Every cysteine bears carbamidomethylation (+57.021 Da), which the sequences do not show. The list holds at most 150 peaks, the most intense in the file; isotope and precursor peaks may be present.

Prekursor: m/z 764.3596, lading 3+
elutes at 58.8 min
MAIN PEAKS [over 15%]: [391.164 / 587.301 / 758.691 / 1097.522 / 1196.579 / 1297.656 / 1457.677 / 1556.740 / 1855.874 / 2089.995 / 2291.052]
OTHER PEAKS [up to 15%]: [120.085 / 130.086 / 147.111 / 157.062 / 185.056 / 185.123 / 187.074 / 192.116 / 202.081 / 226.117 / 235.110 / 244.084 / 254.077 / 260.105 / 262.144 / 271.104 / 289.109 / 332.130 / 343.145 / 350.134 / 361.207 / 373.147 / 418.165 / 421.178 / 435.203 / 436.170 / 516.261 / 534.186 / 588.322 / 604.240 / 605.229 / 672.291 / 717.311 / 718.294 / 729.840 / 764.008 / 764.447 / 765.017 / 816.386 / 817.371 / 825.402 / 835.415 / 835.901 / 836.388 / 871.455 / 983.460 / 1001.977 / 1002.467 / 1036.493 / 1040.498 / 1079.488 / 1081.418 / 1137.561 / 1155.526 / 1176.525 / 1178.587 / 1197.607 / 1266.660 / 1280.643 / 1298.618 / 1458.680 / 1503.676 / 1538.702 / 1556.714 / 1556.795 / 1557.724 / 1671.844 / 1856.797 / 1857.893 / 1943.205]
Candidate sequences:
1. SNSFDAIVCTVGGGTTHPEVDK (very high, 99%)
Modifications: only the fixed ones
Molecular formula: C96H151N27O36S
Calculated mass: 2290.0536 Da
Intensity explained: 72%
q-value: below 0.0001
Interpreted peaks:
2291.052  precursor
1097.522  y_11
587.301  y_5
2089.995  y_20
1855.874  y_18
1457.677  y_14
758.691  precursor-NH3+++
1556.740  y_15
1196.579  y_12
1297.656  y_13
1040.498  y_10
1001.977  y_19++
185.056  b_2-NH3
202.081  b_2
289.109  b_3
350.134  int. SFD
534.186  b_5-NH3
718.294  b_7-NH3
825.402  y_7
262.144  y_2
361.207  y_3
604.240  b_6-H2O
817.371  b_8-NH3
1079.488  y_11-H2O
271.104  b_3-H2O
418.165  b_4-H2O
605.229  b_6-NH3
717.311  b_7-H2O
835.415  y_16++
260.105  int. VC
816.386  b_8-H2O
1036.493  y_20-H2O++
983.460  y_9
130.086  y_1-NH3
147.111  y_1
1176.525  b_11-H2O
1178.587  y_12-H2O
1538.702  y_15-H2O
1458.680  y_14 M+1

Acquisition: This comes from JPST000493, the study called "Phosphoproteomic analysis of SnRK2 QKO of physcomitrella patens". Sample details: organism: Physcomitrella patens. Digestion: trypsin. Spectra from TripleTOF 5600.